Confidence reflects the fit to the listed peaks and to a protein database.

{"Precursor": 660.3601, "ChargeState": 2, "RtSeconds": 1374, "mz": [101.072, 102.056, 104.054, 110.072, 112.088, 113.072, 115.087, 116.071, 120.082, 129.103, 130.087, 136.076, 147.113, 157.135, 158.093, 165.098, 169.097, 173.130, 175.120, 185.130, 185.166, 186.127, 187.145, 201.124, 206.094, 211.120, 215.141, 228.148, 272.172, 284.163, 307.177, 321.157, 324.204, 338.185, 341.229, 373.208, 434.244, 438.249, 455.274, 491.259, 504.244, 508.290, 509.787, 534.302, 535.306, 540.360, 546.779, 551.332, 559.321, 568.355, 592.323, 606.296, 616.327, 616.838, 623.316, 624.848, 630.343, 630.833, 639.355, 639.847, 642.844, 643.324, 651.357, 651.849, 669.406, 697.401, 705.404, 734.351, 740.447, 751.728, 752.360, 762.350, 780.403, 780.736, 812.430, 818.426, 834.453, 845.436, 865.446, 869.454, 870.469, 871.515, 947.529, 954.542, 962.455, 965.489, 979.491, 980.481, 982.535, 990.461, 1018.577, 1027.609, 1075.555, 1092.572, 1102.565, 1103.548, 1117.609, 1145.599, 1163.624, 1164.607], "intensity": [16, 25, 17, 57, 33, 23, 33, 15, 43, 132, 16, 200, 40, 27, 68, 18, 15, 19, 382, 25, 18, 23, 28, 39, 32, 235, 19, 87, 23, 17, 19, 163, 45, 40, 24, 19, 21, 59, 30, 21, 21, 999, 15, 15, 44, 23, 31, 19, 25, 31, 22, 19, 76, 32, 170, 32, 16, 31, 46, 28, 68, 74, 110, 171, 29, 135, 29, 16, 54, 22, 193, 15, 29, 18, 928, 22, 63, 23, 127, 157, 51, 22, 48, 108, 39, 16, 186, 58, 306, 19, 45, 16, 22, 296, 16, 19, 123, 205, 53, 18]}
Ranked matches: {"ARLNIEDGLYR": "near certain"}
Monoisotopic mass: 1318.6993 Da
Explained intensity: 76%
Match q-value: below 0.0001
Organism: Nitratidesulfovibrio vulgaris
Residues the ladder does not order: A1-R2
Explained peaks: immonium E (102.06), immonium R-NH3 (112.09), immonium Y (136.08), y1-NH3 (158.09), y1 (175.12), b2-NH3 (211.12), b2 (228.15), y2-NH3 (321.16), b3-NH3 (324.20), y2 (338.19), b3 (341.23), y3-NH3 (434.24), b4-NH3 (438.25), b4 (455.27), y4-NH3 (491.26), y4 (508.29), a5 (540.36), b5-NH3 (551.33), b5 (568.36), y5-NH3 (606.30), y10-NH3++ (616.33), y5 (623.32), parent-H2O++ (651.36), parent-NH3++ (651.85), a6 (669.41), b6 (697.40), y6-H2O (734.35), y6 (752.36), b7 (812.43), y7 (865.45), b8 (869.45), a9 (954.54), y8-NH3 (962.46), y8 (979.49), b9 (982.54), y9-NH3 (1075.56), y9 (1092.57), a10 (1117.61), b10 (1145.60)

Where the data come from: The study covers Nitratidesulfovibrio vulgaris str. Hildenborough and Methanococcus maripaludis S2. Digestion enzyme: trypsin. Tandem mass spectra were obtained on Orbitrap Exploris 480 by means of HCD fragmentation.